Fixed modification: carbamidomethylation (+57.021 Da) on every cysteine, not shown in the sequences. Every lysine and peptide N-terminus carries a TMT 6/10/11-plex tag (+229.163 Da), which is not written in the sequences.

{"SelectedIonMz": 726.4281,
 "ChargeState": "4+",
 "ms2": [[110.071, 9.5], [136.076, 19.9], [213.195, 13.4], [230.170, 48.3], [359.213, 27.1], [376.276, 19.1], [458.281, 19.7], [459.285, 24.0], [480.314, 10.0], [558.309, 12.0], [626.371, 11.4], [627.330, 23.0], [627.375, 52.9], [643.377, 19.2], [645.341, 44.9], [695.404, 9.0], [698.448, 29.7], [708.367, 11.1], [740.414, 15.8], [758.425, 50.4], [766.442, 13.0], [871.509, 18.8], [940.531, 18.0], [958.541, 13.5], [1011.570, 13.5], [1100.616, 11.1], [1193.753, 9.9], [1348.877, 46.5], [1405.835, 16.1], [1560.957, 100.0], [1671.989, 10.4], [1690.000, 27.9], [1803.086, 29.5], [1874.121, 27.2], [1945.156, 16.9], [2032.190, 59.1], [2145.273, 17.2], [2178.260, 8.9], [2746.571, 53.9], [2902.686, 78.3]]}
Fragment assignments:
230.170	cleaved tag
359.213	b1
376.276	y1
558.309	b3
627.330	b4-H2O
645.341	b4
740.414	b5-H2O
758.425	b5
871.509	b6
940.531	b7-H2O
958.541	b7
1011.570	b8-H2O
1100.616	b9
1348.877	y5
1560.957	y7
1671.989	y8-H2O
1690.000	y8
1803.086	y9
1874.121	y10
1945.156	y11
2032.190	y12
2145.273	y13
2902.686	prec
Interpretation: EAQSLISAAIEPDKKEEK
Conf.: confident
Could also be: nothing close
Molecular formula: C117[13C]16H224N26[15N]4O40; Precursor mass error: -0.0 ppm; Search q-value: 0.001; Protein: Serine/arginine-rich splicing factor 11 (SRSF11, Q05519); Location: 228-245; Neutral mass: 2901.683 Da

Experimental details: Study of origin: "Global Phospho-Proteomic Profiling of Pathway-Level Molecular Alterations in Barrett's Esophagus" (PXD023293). The biological source of the sample is Homo sapiens. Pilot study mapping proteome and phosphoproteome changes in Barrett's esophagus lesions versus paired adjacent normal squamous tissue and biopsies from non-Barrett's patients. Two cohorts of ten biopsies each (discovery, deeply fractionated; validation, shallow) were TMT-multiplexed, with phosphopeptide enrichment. Conditions of this sample: material: esophageal biopsy; multiplexed: Barrett's esophagus, paired adjacent normal and non-Barrett's control biopsies. For digestion, trypsin was used. Mass spectrometer used: Q Exactive HF-X. Where isotope peaks gave a fragment's charge, it was converted to its singly charged m/z.